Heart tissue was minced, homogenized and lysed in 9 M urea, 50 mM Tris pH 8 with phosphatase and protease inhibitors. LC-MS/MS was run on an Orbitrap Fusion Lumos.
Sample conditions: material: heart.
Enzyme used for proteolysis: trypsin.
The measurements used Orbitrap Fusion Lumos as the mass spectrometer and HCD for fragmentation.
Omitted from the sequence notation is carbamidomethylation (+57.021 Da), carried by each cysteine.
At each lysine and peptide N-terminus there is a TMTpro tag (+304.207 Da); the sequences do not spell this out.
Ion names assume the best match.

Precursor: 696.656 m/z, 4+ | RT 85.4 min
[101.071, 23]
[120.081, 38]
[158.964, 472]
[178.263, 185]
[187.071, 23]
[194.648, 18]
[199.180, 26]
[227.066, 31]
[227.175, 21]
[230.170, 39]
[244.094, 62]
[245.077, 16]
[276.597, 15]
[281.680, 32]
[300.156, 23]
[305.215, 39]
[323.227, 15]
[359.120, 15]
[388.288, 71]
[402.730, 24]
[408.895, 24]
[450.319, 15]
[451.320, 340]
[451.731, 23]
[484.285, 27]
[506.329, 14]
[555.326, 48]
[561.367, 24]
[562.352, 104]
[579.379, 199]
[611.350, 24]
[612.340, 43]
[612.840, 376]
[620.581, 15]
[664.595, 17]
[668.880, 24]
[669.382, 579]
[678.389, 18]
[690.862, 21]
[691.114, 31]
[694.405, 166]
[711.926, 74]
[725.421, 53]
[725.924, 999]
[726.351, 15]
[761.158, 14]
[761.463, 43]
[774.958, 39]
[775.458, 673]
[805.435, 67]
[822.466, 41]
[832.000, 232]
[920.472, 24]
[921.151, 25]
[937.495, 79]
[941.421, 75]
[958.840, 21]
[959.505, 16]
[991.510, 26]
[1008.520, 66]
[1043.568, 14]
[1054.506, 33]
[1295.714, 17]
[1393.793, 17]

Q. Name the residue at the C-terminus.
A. That is lysine (K).

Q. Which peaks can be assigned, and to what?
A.
- 101.071: immonium Q
- 187.071: int(AD)
- 199.180: int(LL-CO)
- 227.175: int(LL)
- 244.094: int(QD)
- 281.680: y2-NH3(2+)
- 300.156: int(LAD)
- 305.215: tag ion
- 359.120: int(QDD)
- 402.730: y4-H2O(2+)
- 451.320: y1
- 555.326: b4(2+)
- 561.367: y2-H2O
- 562.352: y2-NH3
- 579.379: y2
- 612.840: b5(2+)
- 669.382: b6(2+)
- 694.405: y3
- 725.924: b7(2+)
- 775.458: b8(2+)
- 805.435: y4-NH3
- 822.466: y4
- 832.000: b9(2+)
- 920.472: y5-NH3
- 937.495: y5
- 991.510: y6-NH3
- 1008.520: y6

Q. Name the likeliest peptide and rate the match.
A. {"KEQDDLLVLLADQDQK": "firm"}

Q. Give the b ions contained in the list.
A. b4, b5, b6, b7, b8 and b9.

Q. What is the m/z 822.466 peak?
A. Peak m/z 822.466 -> y4: the last 4 residues (QDQK), charge 1+.

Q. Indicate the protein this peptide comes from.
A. General vesicular transport factor p115 (Uso1, Q9Z1Z0), residues 904 to 919.